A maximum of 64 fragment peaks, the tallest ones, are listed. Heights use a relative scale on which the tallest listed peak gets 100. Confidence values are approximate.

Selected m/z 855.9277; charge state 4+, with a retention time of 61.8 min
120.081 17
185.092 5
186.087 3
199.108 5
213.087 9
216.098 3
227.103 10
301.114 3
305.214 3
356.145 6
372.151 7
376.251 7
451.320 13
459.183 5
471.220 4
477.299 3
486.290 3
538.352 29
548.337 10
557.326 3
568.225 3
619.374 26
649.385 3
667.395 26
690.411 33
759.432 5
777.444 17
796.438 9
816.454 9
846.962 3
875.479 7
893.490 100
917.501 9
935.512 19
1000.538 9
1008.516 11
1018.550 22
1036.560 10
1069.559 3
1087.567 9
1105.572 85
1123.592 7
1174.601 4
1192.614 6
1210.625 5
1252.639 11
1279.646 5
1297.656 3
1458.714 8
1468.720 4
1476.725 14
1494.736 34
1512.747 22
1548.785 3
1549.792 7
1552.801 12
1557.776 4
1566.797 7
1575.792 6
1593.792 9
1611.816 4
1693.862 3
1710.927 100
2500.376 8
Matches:
1. [+304.2071]-ATAAASGTTSSSNTVVAGQDSFPDPEESK[+304.2071] | very strong
Elemental formula: C131[13C]14H232N34[15N]4O56; Theoretical neutral mass: 3419.6825 Da; Mass error: -0.2 ppm; Matched intensity: 76%; Bonds covered: 21 of 28; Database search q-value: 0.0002; Observed mass: 3419.682 Da; Order not fixed by the main ion series: G7-T8, N13-T14, V16-S21
Assignments:
ion	m/z
y1	451.320
y2	538.352
y3	667.395
y4	796.438
y5	893.490
y6	1008.516
y7	1105.572
y8	1252.639
b1	376.251
b2	477.299
b3	548.337
b4	619.374
b5	690.411
b6	777.444
b8	935.512
b9	1036.560
b10	1123.592
b11	1210.625
b12	1297.656
b14	1512.747
b15	1611.816
y3-H2O	649.385
y5-H2O	875.479
y7-H2O	1087.567
b6-H2O	759.432
b7-H2O	816.454
b8-H2O	917.501
b9-H2O	1018.550
b11-H2O	1192.614
b12-H2O	1279.646
b14-H2O	1494.736
b15-H2O	1593.792
b16-NH3	1693.862
internal PD-CO	185.092
internal GQ	186.087
internal PE-CO	199.108
internal PD	213.087
internal NT	216.098
internal PE	227.103
internal GQD	301.114
internal PEE	356.145
internal AGQD	372.151
internal PDPEE	568.225
Imm-F	120.081
intact tag	305.214

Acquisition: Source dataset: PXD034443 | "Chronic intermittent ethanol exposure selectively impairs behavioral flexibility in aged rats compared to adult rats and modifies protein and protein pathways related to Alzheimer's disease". Derived from Rattus norvegicus. Sample details: material: hippocampus; time: aged (70 weeks old at start); tmt mix: ethanol gavage and water gavage rats; fraction: 14. For digestion, trypsin was used. Acquired on Q Exactive HF.